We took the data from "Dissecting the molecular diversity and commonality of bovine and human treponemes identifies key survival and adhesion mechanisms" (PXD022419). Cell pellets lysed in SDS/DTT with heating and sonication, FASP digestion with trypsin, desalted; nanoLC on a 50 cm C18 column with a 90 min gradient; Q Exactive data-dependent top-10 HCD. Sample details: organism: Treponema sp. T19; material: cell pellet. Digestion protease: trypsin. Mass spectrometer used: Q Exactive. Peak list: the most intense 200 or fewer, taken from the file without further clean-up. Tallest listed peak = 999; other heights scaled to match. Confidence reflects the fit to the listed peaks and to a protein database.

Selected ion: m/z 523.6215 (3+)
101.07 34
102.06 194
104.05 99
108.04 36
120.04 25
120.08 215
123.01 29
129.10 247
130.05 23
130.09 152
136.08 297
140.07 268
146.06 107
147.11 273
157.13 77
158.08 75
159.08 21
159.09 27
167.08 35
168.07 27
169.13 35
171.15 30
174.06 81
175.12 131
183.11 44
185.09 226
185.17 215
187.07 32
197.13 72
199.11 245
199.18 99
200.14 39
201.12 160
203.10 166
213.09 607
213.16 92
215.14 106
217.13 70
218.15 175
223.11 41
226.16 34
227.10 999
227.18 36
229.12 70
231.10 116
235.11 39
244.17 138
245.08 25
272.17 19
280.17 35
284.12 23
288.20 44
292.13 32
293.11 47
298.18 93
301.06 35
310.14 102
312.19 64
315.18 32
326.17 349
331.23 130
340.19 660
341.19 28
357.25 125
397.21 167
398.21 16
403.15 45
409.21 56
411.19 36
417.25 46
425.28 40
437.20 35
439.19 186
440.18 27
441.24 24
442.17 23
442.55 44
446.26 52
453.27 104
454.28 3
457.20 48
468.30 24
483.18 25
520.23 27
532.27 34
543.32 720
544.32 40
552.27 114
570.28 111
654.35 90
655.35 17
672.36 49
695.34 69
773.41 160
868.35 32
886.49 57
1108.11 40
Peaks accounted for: 147.11 = y1 +K; 218.15 = y2 +A; 331.23 = y3 +I; 446.26 = y4 +D; 543.32 = y5 +P; 272.17 = y5++; 672.36 = y6 +E; 773.41 = y7 +T; 886.49 = y8 +I; 231.10 = b2 +ET; 457.20 = b4 +PE; 570.28 = b5 +L; 129.10 = y1-H2O; 130.09 = y1-NH3; 200.14 = y2-H2O; 201.12 = y2-NH3; 654.35 = y6-H2O; 213.09 = b2-H2O; 310.14 = b3-H2O; 439.19 = b4-H2O; 552.27 = b5-H2O; 102.06 = a1; 203.10 = a2; 326.17 = int. PDI; 340.19 = int. PEL; 397.21 = int. PDIA; 441.24 = int. TPEL; 453.27 = int. PELI; 341.19 = int. PEL M+1; 398.21 = int. PDIA M+1; 454.28 = int. PELI M+1; 544.32 = y5 M+1; 655.35 = y6-H2O M+1
Sequence: ETPELIITEPDIAK [confident]
Calculated monoisotopic mass: 1567.8345 Da
Share of listed intensity explained: 50%
Bond coverage: 11 of 13
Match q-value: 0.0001
From protein: Uncharacterized protein (HMPREF9195_00874, A0AA87NN72)
Precursor neutral mass: 1567.843 Da
Order not fixed by the main ion series: E1-T2, P3-E4